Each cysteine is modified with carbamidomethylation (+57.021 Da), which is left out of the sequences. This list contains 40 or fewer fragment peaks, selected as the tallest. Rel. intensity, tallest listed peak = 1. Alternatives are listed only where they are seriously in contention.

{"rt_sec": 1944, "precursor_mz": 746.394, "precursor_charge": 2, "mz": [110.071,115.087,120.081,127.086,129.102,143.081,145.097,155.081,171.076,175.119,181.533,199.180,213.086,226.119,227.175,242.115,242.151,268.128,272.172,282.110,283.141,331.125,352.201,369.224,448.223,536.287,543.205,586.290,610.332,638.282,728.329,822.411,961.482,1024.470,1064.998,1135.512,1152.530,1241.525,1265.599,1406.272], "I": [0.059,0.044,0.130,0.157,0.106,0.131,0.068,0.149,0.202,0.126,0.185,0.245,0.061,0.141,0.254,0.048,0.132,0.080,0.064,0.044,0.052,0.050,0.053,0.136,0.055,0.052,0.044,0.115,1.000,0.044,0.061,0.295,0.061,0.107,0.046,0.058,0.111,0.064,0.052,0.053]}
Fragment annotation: 175.119 -> y1 +R, 272.172 -> y2 +P, 369.224 -> y3 +P, 610.332 -> y6 +PGS, 822.411 -> y8 +PD, 1024.470 -> y10 +SD, 1152.530 -> y11 +Q, 227.175 -> b2 +IL, 352.201 -> y3-17, 1135.512 -> y11-17, 199.180 -> a2, 127.086 -> PG-28 internal, 155.081 -> PG internal, 213.086 -> DP internal, 242.115 -> PGS internal, 242.151 -> IQ internal, 331.125 -> QSD internal
Putative peptide: ILIQSDPDPGSPPR (99%)
Modifications: none; Chemical formula: C65H106N18O22; Theoretical neutral mass: 1490.7729 Da; Bonds covered: 8 of 13

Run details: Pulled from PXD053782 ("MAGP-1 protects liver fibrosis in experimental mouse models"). Material from Mus musculus was analysed. Recorded for this sample: material: liver extracellular matrix scaffold; genotype: wild type (Mfap2+/+ littermate); treatment: carbon tetrachloride (CCl4) injection; time: 8 weeks of CCl4; extract: decellularized insoluble matrix, in-solution digest. The proteins had been digested by trypsin. The instrument in this experiment was LTQ Orbitrap Elite; ions were fragmented by HCD.